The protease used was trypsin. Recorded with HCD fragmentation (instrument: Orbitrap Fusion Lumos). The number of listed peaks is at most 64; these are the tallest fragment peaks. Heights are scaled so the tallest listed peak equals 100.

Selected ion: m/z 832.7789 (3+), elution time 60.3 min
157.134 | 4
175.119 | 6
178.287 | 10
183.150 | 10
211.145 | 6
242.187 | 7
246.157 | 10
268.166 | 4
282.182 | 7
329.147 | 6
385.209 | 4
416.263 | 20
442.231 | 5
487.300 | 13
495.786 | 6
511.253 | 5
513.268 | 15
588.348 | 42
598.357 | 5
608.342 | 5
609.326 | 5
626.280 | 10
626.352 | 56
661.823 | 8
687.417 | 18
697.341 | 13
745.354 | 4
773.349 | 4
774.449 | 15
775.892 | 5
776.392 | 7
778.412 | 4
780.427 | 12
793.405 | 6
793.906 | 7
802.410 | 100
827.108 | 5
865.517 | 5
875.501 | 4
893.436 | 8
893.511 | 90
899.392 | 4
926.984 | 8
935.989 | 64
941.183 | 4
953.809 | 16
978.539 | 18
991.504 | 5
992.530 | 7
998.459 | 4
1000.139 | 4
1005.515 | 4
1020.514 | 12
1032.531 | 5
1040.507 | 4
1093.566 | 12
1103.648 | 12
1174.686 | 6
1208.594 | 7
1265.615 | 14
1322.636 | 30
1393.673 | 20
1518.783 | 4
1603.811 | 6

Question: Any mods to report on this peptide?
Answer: None to report.

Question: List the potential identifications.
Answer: ALAEQLPGIPIAGGDDFGSVTAGLAR
Reliability: firm, 99%

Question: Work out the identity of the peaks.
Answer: y17++ (802.41), b9 (893.51), y20++ (935.99), b6 (626.35), y6 (588.35), y14 (1322.64), y4 (416.26), y15 (1393.67), y10 (978.54), y7 (687.42), y8 (774.45), b5 (513.27), y13 (1265.62), y5 (487.30), y15++ (697.34), y11 (1093.57), b8 (780.43), b11 (1103.65), y2 (246.16), internal-LP-CO (183.15), y14++ (661.82), y20-H2O++ (926.98), internal-PIA (282.18), y21++ (992.53), y17-H2O++ 13C (793.91), y12 (1208.59), y17-H2O++ (793.41), b12 (1174.69), y17 (1603.81), internal-AEQ (329.15), y1 (175.12), internal-LP (211.15), a6 (598.36), internal-LAEQ (442.23), a9 (865.52), internal-PIAGGD (511.25), b6-NH3 (609.33), b6-H2O (608.34), prec-NH3+++ (827.11), b9-H2O (875.50), a2 (157.13), b4 (385.21), b16 (1518.78), internal-LPG (268.17)

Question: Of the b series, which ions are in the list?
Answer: b4, b5, b6, b8, b9, b11, b12 and b16.

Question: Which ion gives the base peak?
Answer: The identity of the m/z 802.410 peak is y17++: the last 17 residues (PIAGGDDFGSVTAGLAR), charge 2+.

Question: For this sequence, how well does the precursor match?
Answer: Expected m/z 832.7746; deviation +5.2 ppm.

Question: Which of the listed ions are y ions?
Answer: y1, y2, y4, y5, y6, y7, y8, y10, y11, y12, y13, y14, y15, y17, y20 and y21.